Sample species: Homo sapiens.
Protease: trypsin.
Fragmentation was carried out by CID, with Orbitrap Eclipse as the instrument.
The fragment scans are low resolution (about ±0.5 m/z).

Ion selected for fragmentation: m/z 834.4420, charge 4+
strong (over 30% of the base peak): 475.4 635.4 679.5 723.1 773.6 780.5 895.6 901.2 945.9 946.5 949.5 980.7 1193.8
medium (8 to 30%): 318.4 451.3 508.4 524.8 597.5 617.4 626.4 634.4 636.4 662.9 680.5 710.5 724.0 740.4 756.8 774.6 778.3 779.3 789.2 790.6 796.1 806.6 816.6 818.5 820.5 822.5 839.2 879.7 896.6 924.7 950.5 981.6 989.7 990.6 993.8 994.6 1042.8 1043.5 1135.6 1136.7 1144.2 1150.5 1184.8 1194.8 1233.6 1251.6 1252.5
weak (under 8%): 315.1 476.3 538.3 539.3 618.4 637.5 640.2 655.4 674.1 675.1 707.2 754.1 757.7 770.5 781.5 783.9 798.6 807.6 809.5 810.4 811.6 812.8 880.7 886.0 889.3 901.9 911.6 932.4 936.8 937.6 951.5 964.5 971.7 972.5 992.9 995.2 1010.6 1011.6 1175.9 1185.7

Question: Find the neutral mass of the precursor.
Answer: A neutral mass of 3333.739 Da follows from (m/z − 1.00728) × 4.

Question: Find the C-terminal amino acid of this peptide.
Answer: K, lysine.

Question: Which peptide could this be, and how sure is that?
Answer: [TMTpro]-ADTQDEWTPGTAVLTSPVLVPGC[Carbamidomethyl]PSK[TMTpro] (confident)

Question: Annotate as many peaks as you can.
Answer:
ion	m/z
y1	451.3
y2	538.3
y3	635.4
y3++	318.4
y6	949.5
y6++	475.4
y7++	524.8
y10++	679.5
y11++	723.1
y12++	773.6
y14++	879.7
y18++	1042.8
b6	964.5
b7	1150.5
b8	1251.6
b13++	839.2
b14++	895.6
b15++	945.9
b16++	989.7
b19++	1144.2
b20++	1193.8
b16-H2O++	980.7
b20-H2O++	1184.8
y3 13C	636.4
y6 13C	950.5
b8 13C	1252.5